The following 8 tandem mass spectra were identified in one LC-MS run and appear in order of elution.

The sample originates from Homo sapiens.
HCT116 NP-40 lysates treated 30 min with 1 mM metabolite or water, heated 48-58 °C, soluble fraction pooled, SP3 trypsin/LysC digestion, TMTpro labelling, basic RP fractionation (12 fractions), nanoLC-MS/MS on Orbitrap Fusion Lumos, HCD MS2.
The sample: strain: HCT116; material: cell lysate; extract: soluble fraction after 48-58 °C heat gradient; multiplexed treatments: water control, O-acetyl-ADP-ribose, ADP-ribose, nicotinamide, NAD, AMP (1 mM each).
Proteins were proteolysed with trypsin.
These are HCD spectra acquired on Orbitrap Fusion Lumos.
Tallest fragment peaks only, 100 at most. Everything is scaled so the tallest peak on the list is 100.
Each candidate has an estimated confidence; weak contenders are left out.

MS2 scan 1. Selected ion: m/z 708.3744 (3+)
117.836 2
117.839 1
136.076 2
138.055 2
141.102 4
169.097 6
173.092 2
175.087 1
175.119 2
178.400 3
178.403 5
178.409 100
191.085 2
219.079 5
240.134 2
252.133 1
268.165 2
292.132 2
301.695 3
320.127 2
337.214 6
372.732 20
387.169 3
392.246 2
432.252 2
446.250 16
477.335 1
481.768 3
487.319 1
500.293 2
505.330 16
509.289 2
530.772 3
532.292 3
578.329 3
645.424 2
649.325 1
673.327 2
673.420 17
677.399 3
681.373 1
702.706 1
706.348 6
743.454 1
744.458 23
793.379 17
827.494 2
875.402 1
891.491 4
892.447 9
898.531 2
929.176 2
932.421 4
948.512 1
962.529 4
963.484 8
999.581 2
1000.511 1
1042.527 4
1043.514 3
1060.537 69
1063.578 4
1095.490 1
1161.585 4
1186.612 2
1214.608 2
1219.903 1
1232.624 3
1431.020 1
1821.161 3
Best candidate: (tmtpro)-SLPAAM(ox)ATPAVSGSNSVSR [0.99]
Matched intensity: 54% | Cleavages seen: 13 of 18 | From protein: Protein Bop (RTL10, Q7L3V2) | Residues whose order the peaks leave open: P3-A4, S14-S18
Annotated peaks:
mz,ion
1060.537,y11
744.458,b5
793.379,y8
673.420,b4
505.330,b2
892.447,y9
963.484,y10
169.097,int(PA)
706.348,y7
219.079,int(AM(ox))
891.491,b6
141.102,int(PA-28)
1161.585,y12
1063.578,b8
962.529,b7
1042.527,y11-18
530.772,y11^2+
387.169,int(PAAM(ox))
1043.514,y11-17
1232.624,y13
1214.608,y13-18
392.246,b1
999.581,b8-64
175.119,y1
320.127,int(M(ox)AT)
268.165,int(PAV)
191.085,int(AM(ox)-28)
898.531,b7-64
827.494,b6-64
173.092,int(AT)
240.134,int(PAA)
645.424,a4
649.325,y6
477.335,a2
487.319,b2-18

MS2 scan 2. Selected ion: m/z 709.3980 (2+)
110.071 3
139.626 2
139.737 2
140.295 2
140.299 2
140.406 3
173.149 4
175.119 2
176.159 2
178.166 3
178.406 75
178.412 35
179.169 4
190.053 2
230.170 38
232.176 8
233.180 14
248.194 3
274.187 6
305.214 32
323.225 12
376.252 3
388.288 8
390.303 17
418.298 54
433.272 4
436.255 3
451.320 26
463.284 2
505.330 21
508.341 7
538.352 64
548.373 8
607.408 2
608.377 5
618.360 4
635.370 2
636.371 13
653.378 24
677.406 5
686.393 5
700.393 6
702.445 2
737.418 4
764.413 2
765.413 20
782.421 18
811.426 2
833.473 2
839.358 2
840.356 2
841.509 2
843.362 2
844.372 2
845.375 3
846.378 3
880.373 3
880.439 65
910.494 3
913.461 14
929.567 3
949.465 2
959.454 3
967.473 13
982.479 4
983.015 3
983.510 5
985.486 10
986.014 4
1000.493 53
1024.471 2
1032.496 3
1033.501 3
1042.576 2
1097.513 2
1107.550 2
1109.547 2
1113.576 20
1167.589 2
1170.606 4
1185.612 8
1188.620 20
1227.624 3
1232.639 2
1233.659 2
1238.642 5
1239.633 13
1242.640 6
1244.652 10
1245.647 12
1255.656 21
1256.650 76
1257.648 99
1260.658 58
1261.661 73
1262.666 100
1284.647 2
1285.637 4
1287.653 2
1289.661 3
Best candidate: (tmtpro)-LSMEDSK(tmtpro) [0.99]
Matched intensity: 34% | Cleavages seen: 6 of 6 | From protein: Regulation of nuclear pre-mRNA domain-containing protein 1B (RPRD1B, Q9NQG5) | Residues whose order the peaks leave open: none
Annotated peaks:
mz,ion
880.439,b5
538.352,y2
418.298,b1
1000.493,y6
305.214,cleaved tag
451.320,y1
653.378,y3
505.330,b2
765.413,b4
782.421,y4
390.303,a1
913.461,y5
636.371,b3
967.473,b6
700.393,prec-18^2+
608.377,a3
737.418,a4
618.360,b3-18
982.479,y6-18
949.465,b6-18
764.413,y4-18
635.370,y3-18

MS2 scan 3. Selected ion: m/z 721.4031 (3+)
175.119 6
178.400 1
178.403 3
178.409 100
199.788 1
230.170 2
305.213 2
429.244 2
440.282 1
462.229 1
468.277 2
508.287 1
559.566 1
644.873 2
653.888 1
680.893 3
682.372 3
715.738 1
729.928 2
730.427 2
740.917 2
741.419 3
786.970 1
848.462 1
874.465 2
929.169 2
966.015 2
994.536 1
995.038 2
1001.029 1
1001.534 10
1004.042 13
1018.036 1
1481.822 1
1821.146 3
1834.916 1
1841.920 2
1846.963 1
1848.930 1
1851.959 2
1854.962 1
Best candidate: (tmtpro)-YVDSSK(tmtpro)AVIETADR [0.90]
Matched intensity: 17% | Cleavages seen: 7 of 13 | From protein: Peptidyl-prolyl cis-trans isomerase D (PPID, Q08752) | Residues whose order the peaks leave open: V2-D3, A7-V8, I9-E10, T11-D13
Annotated peaks:
mz,ion
175.119,y1
682.372,b3
741.419,y11^2+ M+1
740.917,y11^2+
874.465,y8
644.873,b6^2+
995.038,b13^2+ M+1
730.427,b8^2+ M+1
729.928,b8^2+
468.277,b1
305.213,cleaved tag
440.282,a1
994.536,b13^2+
462.229,y4
653.888,y9^2+

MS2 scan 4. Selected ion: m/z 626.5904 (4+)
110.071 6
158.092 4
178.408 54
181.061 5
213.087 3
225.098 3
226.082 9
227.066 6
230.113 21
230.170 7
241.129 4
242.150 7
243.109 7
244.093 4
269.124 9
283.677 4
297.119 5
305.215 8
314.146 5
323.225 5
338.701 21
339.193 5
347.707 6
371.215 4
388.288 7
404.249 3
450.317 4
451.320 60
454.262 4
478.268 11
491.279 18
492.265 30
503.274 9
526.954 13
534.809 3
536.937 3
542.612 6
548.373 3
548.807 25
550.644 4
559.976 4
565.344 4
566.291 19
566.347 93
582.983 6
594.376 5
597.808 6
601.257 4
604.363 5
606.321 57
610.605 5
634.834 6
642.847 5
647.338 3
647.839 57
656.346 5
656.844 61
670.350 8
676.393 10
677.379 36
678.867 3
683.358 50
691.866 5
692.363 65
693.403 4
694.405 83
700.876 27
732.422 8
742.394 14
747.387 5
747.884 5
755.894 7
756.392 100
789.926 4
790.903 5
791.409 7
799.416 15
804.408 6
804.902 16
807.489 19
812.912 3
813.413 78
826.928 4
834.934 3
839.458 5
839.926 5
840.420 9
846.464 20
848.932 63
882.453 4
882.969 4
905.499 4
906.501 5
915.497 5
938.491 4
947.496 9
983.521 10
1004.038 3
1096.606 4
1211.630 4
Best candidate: (tmtpro)-ADLQNHLDTAQNALQDK(tmtpro) [0.99]
Matched intensity: 72% | Cleavages seen: 15 of 16 | From protein: Early endosome antigen 1 (EEA1, Q15075) | Residues whose order the peaks leave open: A1-D2
Annotated peaks:
mz,ion
756.392,b11^2+
566.347,y2
694.405,y3
813.413,b12^2+
692.363,b10^2+
848.932,b13^2+
656.844,b9^2+
451.320,y1
647.839,b9-18^2+
606.321,b8^2+
683.358,b10-18^2+
677.379,y3-17
492.265,b6^2+
548.807,b7^2+
338.701,y3-18^2+
846.464,b5
807.489,y4
491.279,b2
804.902,b12-17^2+
676.393,y3-18
983.521,b6
840.420,b13-17^2+
732.422,b4
305.215,cleaved tag
242.150,int(LQ)
243.109,int(QN)
347.707,y3^2+
804.408,b12-18^2+
597.808,b8-17^2+
110.071,imm H
747.884,b11-17^2+
339.193,y3-17^2+
747.387,b11-18^2+
604.363,b3
839.926,b13-18^2+
314.146,int(AQN)
1096.606,b7
283.677,y2^2+
244.093,int(QD)
1211.630,b8
404.249,y4^2+

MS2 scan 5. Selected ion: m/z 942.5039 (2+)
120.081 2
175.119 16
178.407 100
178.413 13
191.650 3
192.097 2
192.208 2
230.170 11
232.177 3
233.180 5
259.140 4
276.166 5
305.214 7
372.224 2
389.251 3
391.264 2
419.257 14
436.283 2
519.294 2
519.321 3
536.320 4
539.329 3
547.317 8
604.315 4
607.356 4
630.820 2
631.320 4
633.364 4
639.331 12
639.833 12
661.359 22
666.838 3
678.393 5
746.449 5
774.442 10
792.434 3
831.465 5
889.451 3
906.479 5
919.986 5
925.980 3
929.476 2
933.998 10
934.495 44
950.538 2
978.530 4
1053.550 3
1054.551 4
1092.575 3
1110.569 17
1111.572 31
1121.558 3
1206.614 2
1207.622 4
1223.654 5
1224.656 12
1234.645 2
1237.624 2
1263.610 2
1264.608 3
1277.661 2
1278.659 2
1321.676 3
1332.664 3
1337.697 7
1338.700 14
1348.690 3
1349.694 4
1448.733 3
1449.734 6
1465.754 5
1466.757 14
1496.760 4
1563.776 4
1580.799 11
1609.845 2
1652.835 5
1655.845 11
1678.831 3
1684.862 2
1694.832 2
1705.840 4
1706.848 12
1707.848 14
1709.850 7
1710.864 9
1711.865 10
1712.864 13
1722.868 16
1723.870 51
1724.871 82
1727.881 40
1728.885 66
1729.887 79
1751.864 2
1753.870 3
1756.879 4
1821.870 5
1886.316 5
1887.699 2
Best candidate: (tmtpro)-NQNIGFNNAAFITR [0.99]
Matched intensity: 21% | Cleavages seen: 13 of 13 | From protein: GDP-Man:Man(3)GlcNAc(2)-PP-Dol alpha-1,2-mannosyltransferase (ALG11, Q2TAA5) | Residues whose order the peaks leave open: none
Annotated peaks:
mz,ion
661.359,b3
1110.569,y10
175.119,y1
419.257,b1
774.442,b4
933.998,prec-17^2+
547.317,b2
305.214,cleaved tag
1337.697,y12
1465.754,y13
1223.654,y11
906.479,y8
678.393,y6
746.449,a4
276.166,y2
831.465,b5
259.140,y2-17
633.364,a3
1054.551,y9 M+1
536.320,y4
978.530,b6
607.356,y5
1349.694,b10 M+1
519.321,a2
1092.575,b7
1348.690,b10
889.451,y8-17
1053.550,y9
1448.733,y13-17
389.251,y3
792.434,y7
1278.659,b9 M+1
372.224,y3-17
1277.661,b9
950.538,a6
120.081,imm F
519.294,y4-17
1206.614,b8
391.264,a1

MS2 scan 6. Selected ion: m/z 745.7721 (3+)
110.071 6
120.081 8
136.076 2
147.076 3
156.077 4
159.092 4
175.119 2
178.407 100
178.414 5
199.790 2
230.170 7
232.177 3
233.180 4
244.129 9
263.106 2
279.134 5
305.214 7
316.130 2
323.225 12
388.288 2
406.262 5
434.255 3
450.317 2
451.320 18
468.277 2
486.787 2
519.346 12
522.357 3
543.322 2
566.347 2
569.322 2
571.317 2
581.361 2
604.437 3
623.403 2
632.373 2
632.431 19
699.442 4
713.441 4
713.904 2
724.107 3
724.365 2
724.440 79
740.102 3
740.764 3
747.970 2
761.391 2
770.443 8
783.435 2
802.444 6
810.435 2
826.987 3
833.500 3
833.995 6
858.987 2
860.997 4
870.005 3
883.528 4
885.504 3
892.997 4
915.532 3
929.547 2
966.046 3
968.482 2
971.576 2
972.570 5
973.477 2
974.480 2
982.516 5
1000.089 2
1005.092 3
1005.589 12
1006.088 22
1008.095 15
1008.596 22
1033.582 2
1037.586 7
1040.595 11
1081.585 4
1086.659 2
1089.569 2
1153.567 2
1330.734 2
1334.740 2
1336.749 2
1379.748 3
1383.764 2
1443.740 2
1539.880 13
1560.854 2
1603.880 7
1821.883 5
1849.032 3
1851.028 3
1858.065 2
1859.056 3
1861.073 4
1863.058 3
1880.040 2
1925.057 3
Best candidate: (tmtpro)-TLLPNEIAIRPM(ox)DK(tmtpro) [0.99]
Matched intensity: 34% | Cleavages seen: 7 of 13 | From protein: Outer kinetochore KNL1 complex subunit KNL1 (KNL1, Q8NG31) | Residues whose order the peaks leave open: P4-E6, I7-R10, P11-M12
Annotated peaks:
mz,ion
724.440,prec-64^3+
632.431,b3
451.320,y1
1539.880,y11-64
519.346,b2
770.443,y11-64^2+
305.214,cleaved tag
1603.880,y11
802.444,y11^2+
406.262,b1
972.570,b6
883.528,y13-64^2+
713.441,b10^2+
892.997,b13^2+
604.437,a3
826.987,y12-64^2+
915.532,y13^2+
740.102,prec-17^3+
1086.659,y7-64
632.373,y8^2+
566.347,y2
810.435,y4
858.987,y12^2+

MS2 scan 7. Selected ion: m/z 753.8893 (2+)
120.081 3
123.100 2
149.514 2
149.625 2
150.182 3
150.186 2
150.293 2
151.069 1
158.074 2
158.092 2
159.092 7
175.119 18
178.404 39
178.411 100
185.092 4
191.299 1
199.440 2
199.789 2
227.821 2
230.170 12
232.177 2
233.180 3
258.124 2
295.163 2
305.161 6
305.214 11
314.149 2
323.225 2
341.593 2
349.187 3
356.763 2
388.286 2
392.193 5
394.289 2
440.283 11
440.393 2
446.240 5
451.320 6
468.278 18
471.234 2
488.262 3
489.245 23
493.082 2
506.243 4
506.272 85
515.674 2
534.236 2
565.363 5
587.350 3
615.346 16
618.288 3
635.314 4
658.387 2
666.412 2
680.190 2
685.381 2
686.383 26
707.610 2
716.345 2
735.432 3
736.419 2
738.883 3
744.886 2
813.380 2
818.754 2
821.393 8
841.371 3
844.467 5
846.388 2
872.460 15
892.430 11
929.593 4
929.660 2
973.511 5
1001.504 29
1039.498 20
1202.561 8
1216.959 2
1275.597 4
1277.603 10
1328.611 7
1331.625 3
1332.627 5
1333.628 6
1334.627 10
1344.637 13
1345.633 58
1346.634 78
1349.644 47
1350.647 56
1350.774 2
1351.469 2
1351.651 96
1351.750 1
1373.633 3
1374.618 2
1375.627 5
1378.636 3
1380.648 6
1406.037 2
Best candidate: (tmtpro)-YFAWEPSFR [0.99]
Matched intensity: 33% | Cleavages seen: 6 of 8 | From protein: ATP-binding cassette sub-family C member 2 (ABCC2, Q92887) | Residues whose order the peaks leave open: P6-F8
Annotated peaks:
mz,ion
506.272,y4
1001.504,b5
686.383,b3
489.245,y4-17
1039.498,y8
468.278,b1
175.119,y1
615.346,b2
872.460,b4
440.283,a1
892.430,y7
305.214,cleaved tag
821.393,y6
159.092,imm W
305.161,y2-17
973.511,a5
844.467,a4
392.193,y3-17
635.314,y5
618.288,y5-17
587.350,a2
488.262,y4-18
120.081,imm F
744.886,prec-18^2+
658.387,a3
534.236,int(FAWE)
158.092,y1-17

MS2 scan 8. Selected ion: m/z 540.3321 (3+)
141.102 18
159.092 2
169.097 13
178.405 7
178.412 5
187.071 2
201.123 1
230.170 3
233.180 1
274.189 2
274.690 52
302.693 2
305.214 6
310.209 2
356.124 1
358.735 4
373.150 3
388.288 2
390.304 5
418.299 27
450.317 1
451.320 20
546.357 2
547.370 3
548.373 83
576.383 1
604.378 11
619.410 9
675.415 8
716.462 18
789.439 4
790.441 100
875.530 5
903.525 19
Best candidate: (tmtpro)-IWADIPAPK(tmtpro) [0.99]
Matched intensity: 92% | Cleavages seen: 8 of 8 | From protein: Alpha-aminoadipic semialdehyde dehydrogenase (ALDH7A1, P49419) | Residues whose order the peaks leave open: none
Annotated peaks:
mz,ion
790.441,b4
548.373,y2
274.690,y2^2+
418.299,b1
451.320,y1
903.525,b5
716.462,y4
141.102,int(PA-28)
169.097,int(PA)
604.378,b2
619.410,y3
675.415,b3
305.214,cleaved tag
390.304,a1
875.530,a5
358.735,y4^2+
373.150,int(WAD)
310.209,y3^2+
159.092,imm W
187.071,int(AD)
576.383,a2